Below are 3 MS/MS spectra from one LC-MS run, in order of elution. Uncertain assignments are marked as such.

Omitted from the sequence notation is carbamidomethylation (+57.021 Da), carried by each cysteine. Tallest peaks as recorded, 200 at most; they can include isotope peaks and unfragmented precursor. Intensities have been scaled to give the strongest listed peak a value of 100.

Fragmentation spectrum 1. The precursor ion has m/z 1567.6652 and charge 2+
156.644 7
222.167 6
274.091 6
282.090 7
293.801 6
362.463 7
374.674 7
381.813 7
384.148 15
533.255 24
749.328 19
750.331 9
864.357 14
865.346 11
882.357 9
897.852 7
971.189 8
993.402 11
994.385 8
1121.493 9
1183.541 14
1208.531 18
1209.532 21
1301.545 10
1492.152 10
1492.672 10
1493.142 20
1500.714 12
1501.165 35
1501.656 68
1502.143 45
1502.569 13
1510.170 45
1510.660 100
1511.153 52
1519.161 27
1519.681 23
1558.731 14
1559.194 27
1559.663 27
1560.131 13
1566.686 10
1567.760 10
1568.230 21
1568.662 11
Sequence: QSNASS(ph)DVEVEEKETNVSKEDTDQEEK [25%]; QSNAS(ph)SDVEVEEKETNVSKEDTDQEEK [20%]; QSNASSDVEVEEKET(ph)NVSKEDTDQEEK [10%]; QS(ph)NASSDVEVEEKETNVSKEDTDQEEK [5%]
Positional isomers that this scan does not fully resolve.
Interpreted peaks (best match): 384.148 is b4-NH3, 533.255 is y4, 749.328 is y6, 750.331 is y6 13C, 864.357 is y7, 993.402 is y8, 1121.493 is y9, 1208.531 is y10, 1209.532 is y10 13C, 1301.545 is b23(2+)

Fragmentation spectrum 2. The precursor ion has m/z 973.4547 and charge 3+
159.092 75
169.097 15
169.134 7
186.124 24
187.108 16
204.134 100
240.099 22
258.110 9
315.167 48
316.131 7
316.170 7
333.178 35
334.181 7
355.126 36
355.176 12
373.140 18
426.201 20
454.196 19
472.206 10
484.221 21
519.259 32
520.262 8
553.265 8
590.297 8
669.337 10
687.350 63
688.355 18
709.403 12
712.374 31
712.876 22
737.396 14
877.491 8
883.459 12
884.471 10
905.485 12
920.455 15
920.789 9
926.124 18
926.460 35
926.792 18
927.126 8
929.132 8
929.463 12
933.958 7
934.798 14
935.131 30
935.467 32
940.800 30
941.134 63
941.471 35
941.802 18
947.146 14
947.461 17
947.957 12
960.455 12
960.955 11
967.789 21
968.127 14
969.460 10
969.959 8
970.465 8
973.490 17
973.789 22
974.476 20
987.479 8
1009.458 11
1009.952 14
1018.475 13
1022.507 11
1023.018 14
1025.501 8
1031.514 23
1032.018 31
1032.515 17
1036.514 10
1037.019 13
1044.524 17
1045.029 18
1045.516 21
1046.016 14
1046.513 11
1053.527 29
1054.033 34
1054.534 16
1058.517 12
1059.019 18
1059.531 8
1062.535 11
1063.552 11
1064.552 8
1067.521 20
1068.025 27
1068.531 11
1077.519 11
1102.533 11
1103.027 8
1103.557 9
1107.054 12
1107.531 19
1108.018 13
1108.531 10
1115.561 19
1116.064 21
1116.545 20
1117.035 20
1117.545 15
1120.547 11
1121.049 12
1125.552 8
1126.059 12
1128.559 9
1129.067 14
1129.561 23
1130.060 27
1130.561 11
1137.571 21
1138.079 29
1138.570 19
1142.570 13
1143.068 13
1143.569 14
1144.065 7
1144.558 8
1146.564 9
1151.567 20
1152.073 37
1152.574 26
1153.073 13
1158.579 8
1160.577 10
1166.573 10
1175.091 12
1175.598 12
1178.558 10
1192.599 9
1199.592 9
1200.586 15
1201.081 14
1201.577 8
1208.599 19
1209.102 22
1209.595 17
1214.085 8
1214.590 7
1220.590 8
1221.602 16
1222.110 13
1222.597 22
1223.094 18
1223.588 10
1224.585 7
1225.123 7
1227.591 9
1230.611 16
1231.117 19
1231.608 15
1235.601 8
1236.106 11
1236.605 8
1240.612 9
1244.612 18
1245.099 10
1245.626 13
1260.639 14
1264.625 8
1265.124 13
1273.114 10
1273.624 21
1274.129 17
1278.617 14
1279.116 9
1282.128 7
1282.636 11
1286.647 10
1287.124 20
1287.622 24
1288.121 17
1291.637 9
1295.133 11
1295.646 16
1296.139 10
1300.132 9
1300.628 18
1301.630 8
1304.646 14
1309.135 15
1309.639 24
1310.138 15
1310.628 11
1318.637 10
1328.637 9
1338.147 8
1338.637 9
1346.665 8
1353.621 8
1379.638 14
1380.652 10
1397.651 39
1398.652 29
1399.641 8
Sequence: EQDVVQGWRETS(ph)PTRGEPVPAWEGK [95%]
Mass error: +0.9 ppm
Bonds covered: 11 of 24
Interpreted peaks: 159.092 is immonium W, 169.097 is PA internal, 186.124 is y2-H2O, 187.108 is y2-NH3, 204.134 is y2, 240.099 is b2-H2O, 258.110 is b2, 315.167 is y3-H2O, 316.131 is WE internal, 316.170 is y3-H2O 13C, 333.178 is y3, 334.181 is y3 13C, 355.126 is b3-H2O, 355.176 is PAW internal, 373.140 is b3, 454.196 is b4-H2O, 472.206 is b4, 484.221 is PAWE internal, 519.259 is y4, 520.262 is y4 13C, 553.265 is b5-H2O, 590.297 is y5, 669.337 is y6-H2O, 687.350 is y6, 688.355 is y6 13C, 712.374 is y13(2+), 712.876 is y13(2+) 13C, 940.800 is precursor-H3PO4(3+), 941.134 is precursor-H3PO4(3+) 13C, 941.471 is precursor-H3PO4(3+) 13C2, 941.802 is precursor-H3PO4(3+) 13C3, 967.789 is precursor-NH3(3+), 968.127 is precursor-NH3(3+) 13C, 969.460 is b17-H3PO4(2+), 969.959 is b17-H3PO4(2+) 13C, 970.465 is b17-H3PO4(2+) 13C2, 1009.458 is b17-H2O(2+), 1009.952 is b17-H2O(2+) 13C, 1067.521 is b19-H3PO4(2+), 1068.025 is b19-H3PO4(2+) 13C, 1068.531 is b19-H3PO4(2+) 13C2, 1125.552 is y20-H3PO4(2+), 1126.059 is y20-H3PO4(2+) 13C, 1151.567 is b21-H3PO4(2+), 1152.073 is b21-H3PO4(2+) 13C, 1152.574 is b21-H3PO4(2+) 13C2, 1153.073 is b21-H3PO4(2+) 13C3, 1175.091 is y21-H3PO4(2+), 1175.598 is y21-H3PO4(2+) 13C, 1199.592 is a10, 1227.591 is b10, 1244.612 is b22-H3PO4(2+), 1264.625 is y22-H2O(2+), 1265.124 is y22-H2O(2+) 13C, 1273.624 is y22(2+), 1274.129 is y22(2+) 13C, 1300.628 is a11, 1301.630 is a11 13C, 1309.135 is b23-H3PO4(2+), 1309.639 is b23-H3PO4(2+) 13C, 1310.138 is b23-H3PO4(2+) 13C2, 1310.628 is b23-H3PO4(2+) 13C3, 1328.637 is b11, 1397.651 is b12-H3PO4, 1398.652 is b12-H3PO4 13C

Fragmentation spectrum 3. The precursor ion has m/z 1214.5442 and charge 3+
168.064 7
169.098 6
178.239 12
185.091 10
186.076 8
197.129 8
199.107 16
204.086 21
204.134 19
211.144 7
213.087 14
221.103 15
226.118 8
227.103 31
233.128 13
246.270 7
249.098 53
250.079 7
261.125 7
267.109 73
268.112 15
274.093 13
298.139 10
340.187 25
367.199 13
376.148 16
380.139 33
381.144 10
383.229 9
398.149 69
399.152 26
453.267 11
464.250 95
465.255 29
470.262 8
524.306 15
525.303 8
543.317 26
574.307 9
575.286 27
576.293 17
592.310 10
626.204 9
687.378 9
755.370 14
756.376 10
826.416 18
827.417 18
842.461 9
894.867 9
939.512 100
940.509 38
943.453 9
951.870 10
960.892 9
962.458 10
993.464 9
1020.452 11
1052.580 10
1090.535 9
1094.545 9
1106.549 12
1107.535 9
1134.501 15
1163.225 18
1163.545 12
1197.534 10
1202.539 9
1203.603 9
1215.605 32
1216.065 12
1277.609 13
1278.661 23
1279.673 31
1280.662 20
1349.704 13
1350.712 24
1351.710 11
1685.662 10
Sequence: EHMMDGVTTRTFCGT(ph)PDYIAPEIIAYQPYGK [55%]; EHMMDGVT(ph)TRTFCGTPDYIAPEIIAYQPYGK [10%]; EHMMDGVTTRT(ph)FCGTPDYIAPEIIAYQPYGK [10%]; EHMMDGVTT(ph)RTFCGTPDYIAPEIIAYQPYGK [10%]
Positional isomers that this scan does not fully resolve.
Interpreted peaks (best match): 169.098 is AP internal, 185.091 is PD-CO internal, 199.107 is PE-CO internal, 204.134 is y2, 213.087 is PD internal, 226.118 is QP internal, 227.103 is PE internal, 233.128 is PY-CO internal, 249.098 is b2-H2O, 261.125 is PY internal, 267.109 is b2, 268.112 is b2 13C, 298.139 is APE internal, 340.187 is PEI internal, 367.199 is y3, 376.148 is PDY internal, 380.139 is b3-H2O, 381.144 is b3-H2O 13C, 398.149 is b3, 399.152 is b3 13C, 464.250 is y4, 465.255 is y4 13C, 524.306 is PEIIA internal, 575.286 is y5-NH3, 576.293 is y5-NH3 13C, 592.310 is y5, 626.204 is b5-H2O, 755.370 is y6, 756.376 is y6 13C, 826.416 is y7, 827.417 is y7 13C, 1052.580 is y9, 1278.661 is y11, 1279.673 is y11 13C, 1349.704 is y12

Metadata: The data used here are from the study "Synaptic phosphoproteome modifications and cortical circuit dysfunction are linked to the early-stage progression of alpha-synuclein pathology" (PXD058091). The sample derives from Mus musculus. Conditions of this sample: strain: C57; material: sensorimotor cortex homogenate; treatment: alpha-synuclein preformed fibrils; time: 3 months post-injection; extract: phosphopeptide enrichment (PolyMAC). Enzyme used for proteolysis: trypsin. How were the spectra acquired? On Orbitrap Fusion Lumos, using HCD.